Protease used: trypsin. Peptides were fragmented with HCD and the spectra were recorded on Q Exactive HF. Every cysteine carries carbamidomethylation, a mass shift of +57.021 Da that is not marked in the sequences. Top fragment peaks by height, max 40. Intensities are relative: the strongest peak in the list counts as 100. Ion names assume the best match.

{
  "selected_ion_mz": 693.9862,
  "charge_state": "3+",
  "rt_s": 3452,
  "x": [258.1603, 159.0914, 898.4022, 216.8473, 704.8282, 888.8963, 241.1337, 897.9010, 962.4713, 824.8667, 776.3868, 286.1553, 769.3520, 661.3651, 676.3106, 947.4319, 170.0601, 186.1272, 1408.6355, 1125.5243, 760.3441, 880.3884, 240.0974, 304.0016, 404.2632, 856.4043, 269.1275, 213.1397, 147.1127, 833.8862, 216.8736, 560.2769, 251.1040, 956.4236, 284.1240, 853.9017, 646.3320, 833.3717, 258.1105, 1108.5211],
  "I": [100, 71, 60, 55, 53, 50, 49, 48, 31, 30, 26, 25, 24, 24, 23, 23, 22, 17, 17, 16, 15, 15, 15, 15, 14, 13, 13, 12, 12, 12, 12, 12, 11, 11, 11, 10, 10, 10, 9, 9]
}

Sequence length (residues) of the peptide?
Residue count: 16.

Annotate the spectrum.
147.1127 -> y1; 159.0914 -> immonium W; 240.0974 -> int(EQ-H2O); 258.1105 -> int(EQ); 258.1603 -> a2; 284.1240 -> int(EGP); 286.1553 -> b2; 404.2632 -> y3; 661.3651 -> y5; 676.3106 -> y10^2; 704.8282 -> y11^2; 760.3441 -> y12-H2O^2; 769.3520 -> y12^2; 776.3868 -> y6; 824.8667 -> y13-NH3^2; 833.3717 -> y13^2; 888.8963 -> y14-H2O^2; 897.9010 -> y14^2; 898.4022 -> y14^2 isotope; 947.4319 -> y15^2; 962.4713 -> y7; 1108.5211 -> y8-NH3; 1125.5243 -> y8; 1408.6355 -> y11

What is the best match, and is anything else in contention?
WVEQEGPEYWDQETRK
Probability correct: 99%
Other possibilities: -